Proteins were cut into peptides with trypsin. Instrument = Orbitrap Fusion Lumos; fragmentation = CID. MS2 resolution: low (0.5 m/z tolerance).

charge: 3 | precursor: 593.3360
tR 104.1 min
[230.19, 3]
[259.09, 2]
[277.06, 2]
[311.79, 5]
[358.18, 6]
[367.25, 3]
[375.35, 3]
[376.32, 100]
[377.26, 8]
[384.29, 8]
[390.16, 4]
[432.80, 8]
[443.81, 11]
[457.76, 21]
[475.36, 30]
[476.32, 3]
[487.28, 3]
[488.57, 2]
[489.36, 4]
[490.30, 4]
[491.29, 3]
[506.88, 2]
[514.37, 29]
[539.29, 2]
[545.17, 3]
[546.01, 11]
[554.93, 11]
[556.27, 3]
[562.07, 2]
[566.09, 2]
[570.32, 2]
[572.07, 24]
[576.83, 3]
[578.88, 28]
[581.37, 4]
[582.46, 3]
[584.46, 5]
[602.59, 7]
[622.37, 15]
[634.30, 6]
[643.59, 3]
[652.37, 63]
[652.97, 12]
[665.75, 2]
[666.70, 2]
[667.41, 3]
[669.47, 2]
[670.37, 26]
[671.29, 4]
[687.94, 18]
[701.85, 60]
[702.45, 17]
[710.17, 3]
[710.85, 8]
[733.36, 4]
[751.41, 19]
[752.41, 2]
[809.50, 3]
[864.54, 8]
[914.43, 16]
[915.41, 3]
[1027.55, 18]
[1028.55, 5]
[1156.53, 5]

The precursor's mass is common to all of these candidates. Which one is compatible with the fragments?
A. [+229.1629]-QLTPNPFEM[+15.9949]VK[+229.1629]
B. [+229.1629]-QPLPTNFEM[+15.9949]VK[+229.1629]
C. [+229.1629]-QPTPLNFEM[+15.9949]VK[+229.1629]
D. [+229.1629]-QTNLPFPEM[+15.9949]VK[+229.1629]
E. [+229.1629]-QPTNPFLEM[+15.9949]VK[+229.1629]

E. The number of matched b and y ions is 12 for A, 11 for B, 12 for C, 9 for D and 15 for E.

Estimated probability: 0.99
Peak annotations: 376.32 y1+, 475.36 y2+, 622.37 y3+, 311.79 y3++, 751.41 y4+, 864.54 y5+, 432.80 y5++, 554.93 y7++, 710.85 y10++, 358.18 b1+, 556.27 b3+, 670.37 b4+, 384.29 b5++, 914.43 b6+, 457.76 b6++, 1027.55 b7+, 514.37 b7++, 1156.53 b8+, 578.88 b8++, 701.85 b10++, 733.36 y4-H2O+, 546.01 y7-H2O++, 539.29 b3-NH3+, 652.37 b9++ or b4-H2O+, 377.26 y1+ M+1, 476.32 y2+ M+1, 671.29 b4+ M+1, 752.41 y4+ M+1, 915.41 b6+ M+1, 1028.55 b7+ M+1